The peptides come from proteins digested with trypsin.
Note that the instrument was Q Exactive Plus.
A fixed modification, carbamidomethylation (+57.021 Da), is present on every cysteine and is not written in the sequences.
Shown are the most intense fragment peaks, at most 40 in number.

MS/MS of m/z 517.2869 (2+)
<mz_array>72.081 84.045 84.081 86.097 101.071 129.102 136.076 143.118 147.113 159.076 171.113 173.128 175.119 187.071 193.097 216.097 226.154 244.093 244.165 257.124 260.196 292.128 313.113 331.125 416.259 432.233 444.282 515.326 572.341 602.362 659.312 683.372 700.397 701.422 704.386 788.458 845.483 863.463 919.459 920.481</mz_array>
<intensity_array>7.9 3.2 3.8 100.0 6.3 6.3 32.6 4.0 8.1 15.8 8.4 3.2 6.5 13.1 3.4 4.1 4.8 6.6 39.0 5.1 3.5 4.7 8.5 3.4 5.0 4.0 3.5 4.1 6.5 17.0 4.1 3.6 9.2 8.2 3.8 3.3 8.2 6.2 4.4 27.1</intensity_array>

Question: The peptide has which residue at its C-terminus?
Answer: K (lysine).

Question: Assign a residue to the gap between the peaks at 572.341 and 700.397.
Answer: That is a gap of 128.056, so it matches glutamine (Q) (residue mass 128.059).

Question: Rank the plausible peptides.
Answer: IGYQQSIPK, 0.99

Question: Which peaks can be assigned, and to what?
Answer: Imm-L/I 86.097; y2 244.165; Imm-Y 136.076; y8 920.481; y6 700.397; b2 171.113; y1 147.113; y5 572.341; y1-H2O 129.102; Imm-Q 101.071; y7 863.463; int(QQ) 257.124; y2-H2O 226.154; int(YQ) 292.128; int(QS) 216.097; b6-H2O 659.312; a2 143.118; y7^2+ 432.233; Imm-K-NH3 84.081; y6-NH3 683.372; y4 444.282; Imm-Q-NH3 84.045

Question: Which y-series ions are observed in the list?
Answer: y1, y2, y4, y5, y6, y7 and y8.

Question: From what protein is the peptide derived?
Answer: Uncharacterized protein (NEZAVI_LOCUS11039, A0A9P0MP64), residues 1639 to 1647.